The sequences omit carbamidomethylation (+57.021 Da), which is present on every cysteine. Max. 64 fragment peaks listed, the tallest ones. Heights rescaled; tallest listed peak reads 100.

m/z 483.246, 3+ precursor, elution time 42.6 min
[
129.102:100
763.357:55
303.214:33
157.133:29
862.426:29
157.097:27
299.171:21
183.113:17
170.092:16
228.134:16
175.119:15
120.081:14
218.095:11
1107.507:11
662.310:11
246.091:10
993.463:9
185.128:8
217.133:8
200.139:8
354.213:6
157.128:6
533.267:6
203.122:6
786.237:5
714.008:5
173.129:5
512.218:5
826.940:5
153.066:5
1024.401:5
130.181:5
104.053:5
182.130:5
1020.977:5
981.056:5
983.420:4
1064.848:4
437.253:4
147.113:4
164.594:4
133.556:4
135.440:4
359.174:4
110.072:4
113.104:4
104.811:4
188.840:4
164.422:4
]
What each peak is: 175.12 = y(1), 303.21 = y(2), 533.27 = y(4), 662.31 = y(5), 763.36 = y(6), 862.43 = y(7), 993.46 = y(8), 1107.51 = y(9), 157.10 = b(2), 228.13 = b(3), 437.25 = b(5)-H2O, 129.10 = a(2), 200.14 = a(3), 157.13 = internal-AI-CO, 185.13 = internal-AI, 218.10 = internal-NM-CO, 246.09 = internal-NM, 299.17 = internal-AIN, 359.17 = internal-INM, 104.05 = imm(M)
Ranking: {"GVAINMVTEDDKR": "99%"}
Molecular formula: C59H102N18O22S | Calculated mass: 1446.7137 Da | Matched intensity: 71% | Bonds covered: 10 of 12 | Source protein: RNA helicase (LOC115589498, A0A671XIM0) | Position in protein: 375-387 | Taxon: Sparus aurata | Observed mass: 1446.716 Da | Order not fixed by the main ion series: G1-V2

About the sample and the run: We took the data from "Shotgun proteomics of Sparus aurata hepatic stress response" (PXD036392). Organism of origin: Sparus aurata. Protein cleavage by trypsin. Measured on Q Exactive.